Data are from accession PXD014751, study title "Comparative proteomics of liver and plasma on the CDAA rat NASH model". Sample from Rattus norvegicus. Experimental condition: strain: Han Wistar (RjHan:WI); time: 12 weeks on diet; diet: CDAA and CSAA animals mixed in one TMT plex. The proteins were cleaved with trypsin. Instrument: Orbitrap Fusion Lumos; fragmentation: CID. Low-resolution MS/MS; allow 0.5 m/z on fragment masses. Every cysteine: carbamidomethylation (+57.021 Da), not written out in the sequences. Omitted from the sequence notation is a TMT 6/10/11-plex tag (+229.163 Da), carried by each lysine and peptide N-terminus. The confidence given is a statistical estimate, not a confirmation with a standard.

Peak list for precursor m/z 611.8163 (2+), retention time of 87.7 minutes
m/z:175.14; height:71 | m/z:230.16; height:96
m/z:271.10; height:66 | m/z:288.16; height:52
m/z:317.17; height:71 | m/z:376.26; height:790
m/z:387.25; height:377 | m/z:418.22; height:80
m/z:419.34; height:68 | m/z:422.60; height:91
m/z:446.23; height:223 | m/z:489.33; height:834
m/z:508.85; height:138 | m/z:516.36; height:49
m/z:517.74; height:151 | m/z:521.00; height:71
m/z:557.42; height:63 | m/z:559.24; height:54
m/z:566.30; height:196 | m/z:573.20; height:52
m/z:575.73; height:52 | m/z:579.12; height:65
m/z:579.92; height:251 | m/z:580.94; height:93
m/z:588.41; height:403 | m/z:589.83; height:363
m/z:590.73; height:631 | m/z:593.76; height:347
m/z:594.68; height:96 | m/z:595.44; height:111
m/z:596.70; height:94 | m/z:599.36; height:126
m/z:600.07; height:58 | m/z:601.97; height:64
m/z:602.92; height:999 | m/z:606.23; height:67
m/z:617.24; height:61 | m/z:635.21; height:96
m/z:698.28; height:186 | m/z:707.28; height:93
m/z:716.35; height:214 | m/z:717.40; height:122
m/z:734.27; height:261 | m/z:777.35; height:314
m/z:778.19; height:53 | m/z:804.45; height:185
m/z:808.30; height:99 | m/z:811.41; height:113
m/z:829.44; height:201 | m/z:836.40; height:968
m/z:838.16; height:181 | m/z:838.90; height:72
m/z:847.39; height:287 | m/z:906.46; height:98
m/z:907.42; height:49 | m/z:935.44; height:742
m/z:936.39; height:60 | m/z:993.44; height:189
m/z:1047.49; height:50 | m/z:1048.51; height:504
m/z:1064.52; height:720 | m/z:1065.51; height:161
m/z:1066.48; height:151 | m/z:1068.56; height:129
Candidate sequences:
1) SECTEVLR - very high
Molecular formula: C47[13C]4H88N13[15N]O18S
Mass error: -3.7 ppm
Matched intensity: 37%
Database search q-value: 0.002
Protein: Solute carrier organic anion transporter family member 1A4 (Slco1a4, O35913)
Location: 648-655
Species: Rattus norvegicus
Cleavage: one end was not made by the enzyme
Order taken from the database: none
Fragment assignments: y1 = 175.14 | y2-NH3 = 271.10 | y2 = 288.16 | b1 = 317.17 | y3 = 387.25 | a2 = 418.22 | b2 = 446.23 | y4 = 516.36 | y5-H2O = 599.36 | p-H2O++ = 602.92 | b3 = 606.23 | y5 = 617.24 | b4 = 707.28 | y6 = 777.35 | y6 M+1 = 778.19 | b5 = 836.40 | y7 = 906.46 | b6 = 935.44 | b6 M+1 = 936.39 | b7 = 1048.51